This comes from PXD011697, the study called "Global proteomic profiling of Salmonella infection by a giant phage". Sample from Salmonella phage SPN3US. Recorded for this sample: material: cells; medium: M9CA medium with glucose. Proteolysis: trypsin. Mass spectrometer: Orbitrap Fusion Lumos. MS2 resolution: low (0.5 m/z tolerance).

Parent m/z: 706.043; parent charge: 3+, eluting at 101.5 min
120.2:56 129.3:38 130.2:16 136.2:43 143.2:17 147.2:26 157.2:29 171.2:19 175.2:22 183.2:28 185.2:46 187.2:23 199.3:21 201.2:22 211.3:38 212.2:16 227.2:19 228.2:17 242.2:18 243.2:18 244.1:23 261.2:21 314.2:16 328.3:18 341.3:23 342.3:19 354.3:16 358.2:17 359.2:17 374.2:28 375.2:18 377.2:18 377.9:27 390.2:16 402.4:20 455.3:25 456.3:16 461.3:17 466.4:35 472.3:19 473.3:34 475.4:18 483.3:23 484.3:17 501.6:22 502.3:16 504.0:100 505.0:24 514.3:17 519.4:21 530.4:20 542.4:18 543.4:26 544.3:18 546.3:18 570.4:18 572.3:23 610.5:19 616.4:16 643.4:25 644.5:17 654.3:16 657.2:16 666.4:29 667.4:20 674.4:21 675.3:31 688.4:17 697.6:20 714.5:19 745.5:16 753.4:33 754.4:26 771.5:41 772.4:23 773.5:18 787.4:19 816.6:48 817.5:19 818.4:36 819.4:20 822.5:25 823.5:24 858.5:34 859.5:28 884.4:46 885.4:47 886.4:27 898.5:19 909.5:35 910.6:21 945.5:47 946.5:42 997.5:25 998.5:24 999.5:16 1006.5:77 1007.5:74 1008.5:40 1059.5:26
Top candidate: PIPNM(+15.99)LAMLLPSFEATNLK
Posterior probability: 95%
Theoretical neutral mass: 2115.1108 Da
Share of listed intensity explained: 25%
Bond coverage: 12 of 18
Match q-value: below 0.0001
From protein: Putative virion structural protein 5 (SPN3US_0051, G5DEE4)
Position in protein: 2-20
Order not shown by the fragments: P1-I2, P3-A7, N17-L18
Ions assigned: 120.2: Imm-F | 147.2: y1 | 183.2: a2 | 211.3: b2 | 242.2: y2-18 | 243.2: y2-17 | 374.2: y3 | 475.4: y4 | 504.0: y9^2 | 546.3: y5 | 675.3: y6 | 753.4: b7 | 822.5: y7 | 884.4: b8 | 909.5: y8 | 910.6: y8 iso1 | 997.5: b9 | 1006.5: y9